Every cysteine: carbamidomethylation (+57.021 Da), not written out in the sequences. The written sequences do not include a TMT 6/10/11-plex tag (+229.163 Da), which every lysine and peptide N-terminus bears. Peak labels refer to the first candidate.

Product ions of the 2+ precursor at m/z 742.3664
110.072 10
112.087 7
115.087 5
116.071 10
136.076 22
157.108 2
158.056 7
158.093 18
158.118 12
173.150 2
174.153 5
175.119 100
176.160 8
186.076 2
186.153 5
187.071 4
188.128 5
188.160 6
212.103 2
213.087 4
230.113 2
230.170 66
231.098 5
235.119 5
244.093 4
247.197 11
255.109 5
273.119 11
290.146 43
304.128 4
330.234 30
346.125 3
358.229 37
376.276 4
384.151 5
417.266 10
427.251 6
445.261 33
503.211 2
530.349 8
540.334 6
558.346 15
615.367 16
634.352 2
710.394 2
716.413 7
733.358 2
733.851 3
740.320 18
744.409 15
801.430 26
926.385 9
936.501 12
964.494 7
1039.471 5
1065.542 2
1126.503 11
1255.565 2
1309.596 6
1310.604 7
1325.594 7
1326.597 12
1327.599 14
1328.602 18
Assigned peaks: [(175.119, "y(1) +R"), (290.146, "y(2) +D"), (740.320, "y(6)"), (926.385, "y(8) +GE"), (1039.471, "y(9) +L"), (1126.503, "y(10) +S"), (358.229, "b(1) +Q"), (445.261, "b(2) +S"), (558.346, "b(3) +L"), (615.367, "b(4) +G"), (744.409, "b(5) +E"), (801.430, "b(6) +G"), (964.494, "b(7) +Y"), (1065.542, "b(8) +T"), (157.108, "y(1)-18"), (158.093, "y(1)-17"), (273.119, "y(2)-17"), (503.211, "y(4)-17"), (427.251, "b(2)-18"), (540.334, "b(3)-18"), (330.234, "a(1)"), (417.266, "a(2)"), (530.349, "a(3)"), (716.413, "a(5)"), (936.501, "a(7)"), (733.358, "precursor-18^2+"), (733.851, "precursor-17^2+"), (187.071, "int GE"), (213.087, "int TE-18"), (231.098, "int TE"), (244.093, "int GEG"), (346.125, "int TED"), (112.087, "imm R-17"), (136.076, "imm Y"), (230.170, "cleaved tag")]
Proposed peptide: QSLGEGYTEDR
Probability: 99%
Runners-up: none close
PTMs: only the fixed ones
Formula: C59[13C]4H99N16[15N]O24
Mass error: +2.0 ppm
Matched intensity: 75%
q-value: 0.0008
From protein: Nebulin-related-anchoring protein (Nrap, Q80XB4)
Protein positions: 149-159
Organism: Mus musculus
Residues the ladder does not order: none

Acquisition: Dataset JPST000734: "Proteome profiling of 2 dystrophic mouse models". The sample under study is from Mus musculus. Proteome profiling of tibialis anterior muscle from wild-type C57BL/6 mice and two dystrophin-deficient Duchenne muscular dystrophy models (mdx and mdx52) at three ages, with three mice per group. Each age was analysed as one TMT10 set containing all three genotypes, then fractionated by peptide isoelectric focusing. Conditions of this sample: strain: C57BL/6 background; material: tibialis anterior muscle; health: mixed: healthy and Duchenne muscular dystrophy models; time: 80 weeks of age; multiplexed genotypes: wild type, mdx, mdx52 (3 mice each); fraction: IEF fraction 25. Enzymatic digestion was performed using trypsin. Acquired on Q Exactive with HCD.